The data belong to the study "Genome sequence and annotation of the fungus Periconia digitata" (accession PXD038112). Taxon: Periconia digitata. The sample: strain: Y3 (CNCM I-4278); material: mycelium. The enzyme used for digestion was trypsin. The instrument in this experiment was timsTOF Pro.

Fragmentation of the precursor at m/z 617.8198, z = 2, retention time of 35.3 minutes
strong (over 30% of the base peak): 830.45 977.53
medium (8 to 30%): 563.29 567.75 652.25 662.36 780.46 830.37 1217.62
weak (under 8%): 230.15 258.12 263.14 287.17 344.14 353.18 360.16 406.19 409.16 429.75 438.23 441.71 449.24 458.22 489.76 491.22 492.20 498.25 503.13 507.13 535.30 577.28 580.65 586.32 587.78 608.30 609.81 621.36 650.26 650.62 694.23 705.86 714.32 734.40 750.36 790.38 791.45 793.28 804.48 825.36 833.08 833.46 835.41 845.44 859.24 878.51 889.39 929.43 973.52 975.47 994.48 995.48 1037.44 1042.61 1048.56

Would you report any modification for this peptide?
Nope.

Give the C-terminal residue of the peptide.
Arginine, i.e. R.

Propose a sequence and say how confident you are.
WAFPAVGTVMR
Estimated probability: 98%
Not ruled out: nothing close

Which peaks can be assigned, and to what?
830.45 → y8
977.53 → y9
563.29 → y5
662.36 → y6
1048.56 → y10
258.12 → b2

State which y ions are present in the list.
y5, y6, y8, y9 and y10.

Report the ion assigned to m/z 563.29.
That's y5 at m/z 563.29, in other words the last 5 residues (GTVMR), charge 1+.

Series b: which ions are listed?
b2.

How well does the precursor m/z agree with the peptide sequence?
The calculated m/z equals 617.8237; accordingly, the error equals -6.3 ppm.